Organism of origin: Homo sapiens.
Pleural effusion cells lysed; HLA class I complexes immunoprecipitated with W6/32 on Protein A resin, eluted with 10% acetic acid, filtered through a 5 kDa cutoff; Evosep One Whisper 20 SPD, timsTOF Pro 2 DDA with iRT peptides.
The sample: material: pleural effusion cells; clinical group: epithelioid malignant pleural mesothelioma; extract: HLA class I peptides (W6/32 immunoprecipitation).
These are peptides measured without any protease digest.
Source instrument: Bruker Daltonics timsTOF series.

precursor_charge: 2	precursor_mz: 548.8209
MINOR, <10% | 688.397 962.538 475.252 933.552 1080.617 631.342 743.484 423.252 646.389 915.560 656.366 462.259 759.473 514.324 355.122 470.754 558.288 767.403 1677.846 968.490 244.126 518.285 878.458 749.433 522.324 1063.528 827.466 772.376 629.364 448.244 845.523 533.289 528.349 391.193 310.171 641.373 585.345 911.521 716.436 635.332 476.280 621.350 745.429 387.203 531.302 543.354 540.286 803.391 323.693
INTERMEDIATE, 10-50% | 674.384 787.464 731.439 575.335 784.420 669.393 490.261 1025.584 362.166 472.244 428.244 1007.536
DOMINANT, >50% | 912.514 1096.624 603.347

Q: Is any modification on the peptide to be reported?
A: No.

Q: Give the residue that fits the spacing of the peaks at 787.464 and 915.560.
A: A gap of 128.096 fits lysine (K), residue mass 128.095.

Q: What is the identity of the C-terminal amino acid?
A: Tyrosine, Y.

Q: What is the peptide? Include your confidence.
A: AIKDFVLKY - secure

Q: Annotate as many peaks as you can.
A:
ion	m/z
y_2	310.171
y_3	423.252
y_4	522.324
y_5	669.393
y_6	784.420
y_7	912.514
y_8	1025.584
b_4	428.244
b_6	674.384
b_7	787.464
b_8	915.560
y_6-NH3	767.403
y_7-NH3^2	448.244
b_5-NH3	558.288
b_6-H2O	656.366
a_6	646.389
a_7	759.473
prec	1096.624
KD internal	244.126
DFV internal	362.166
KDF internal	391.193
DFVL internal	475.252
KDFV internal	490.261